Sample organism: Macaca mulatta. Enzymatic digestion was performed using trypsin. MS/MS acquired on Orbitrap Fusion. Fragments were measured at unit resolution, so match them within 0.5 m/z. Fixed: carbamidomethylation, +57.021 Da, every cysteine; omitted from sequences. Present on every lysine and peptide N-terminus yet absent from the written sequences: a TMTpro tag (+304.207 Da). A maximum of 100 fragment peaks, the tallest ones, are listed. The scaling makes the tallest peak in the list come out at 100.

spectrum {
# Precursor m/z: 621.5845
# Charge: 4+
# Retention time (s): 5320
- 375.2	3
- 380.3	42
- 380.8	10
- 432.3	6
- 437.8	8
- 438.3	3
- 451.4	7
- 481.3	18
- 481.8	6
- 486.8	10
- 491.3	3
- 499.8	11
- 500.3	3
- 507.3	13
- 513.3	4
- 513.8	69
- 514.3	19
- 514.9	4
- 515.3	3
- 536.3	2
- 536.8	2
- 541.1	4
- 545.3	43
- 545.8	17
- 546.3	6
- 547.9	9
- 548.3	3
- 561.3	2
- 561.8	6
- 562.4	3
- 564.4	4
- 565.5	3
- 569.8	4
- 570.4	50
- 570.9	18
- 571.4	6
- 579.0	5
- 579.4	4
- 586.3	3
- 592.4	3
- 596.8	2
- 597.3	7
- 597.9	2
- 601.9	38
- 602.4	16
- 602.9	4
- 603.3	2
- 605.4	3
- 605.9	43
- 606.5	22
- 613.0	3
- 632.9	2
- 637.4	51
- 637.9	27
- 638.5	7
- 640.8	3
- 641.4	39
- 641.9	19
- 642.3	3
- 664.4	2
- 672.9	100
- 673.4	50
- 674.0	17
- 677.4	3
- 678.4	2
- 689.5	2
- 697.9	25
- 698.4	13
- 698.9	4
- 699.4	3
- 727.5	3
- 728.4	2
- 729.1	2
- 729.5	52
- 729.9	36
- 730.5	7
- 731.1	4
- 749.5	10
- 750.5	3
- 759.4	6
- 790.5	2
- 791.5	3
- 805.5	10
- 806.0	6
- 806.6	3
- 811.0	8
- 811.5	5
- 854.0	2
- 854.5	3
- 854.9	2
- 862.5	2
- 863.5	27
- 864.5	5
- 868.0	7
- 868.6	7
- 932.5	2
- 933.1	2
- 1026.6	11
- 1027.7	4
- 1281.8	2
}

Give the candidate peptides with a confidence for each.
MALENYLAALQSDPPRPHR, firm

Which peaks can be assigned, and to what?
380.3 (y_6++) | 437.8 (y_7++) | 486.8 (y_13+++) | 507.3 (b_2) | 513.8 (b_6++) | 545.3 (y_9++) | 570.4 (b_7++) | 592.4 (a_3) | 601.9 (y_10++) | 605.9 (b_8++) | 637.4 (y_11++) | 641.4 (b_9++) | 672.9 (y_12++) | 697.9 (b_10++) | 729.5 (y_13++) | 749.5 (b_4) | 750.5 (b_4 13C) | 759.4 (y_6) | 805.5 (b_12++) | 811.0 (y_14++) | 863.5 (b_5) | 864.5 (b_5 13C) | 868.0 (y_15++) | 932.5 (y_16++) | 1026.6 (b_6) | 1027.7 (b_6 13C) | 1281.8 (b_9)

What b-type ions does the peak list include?
b2, b4, b5, b6, b7, b8, b9, b10 and b12.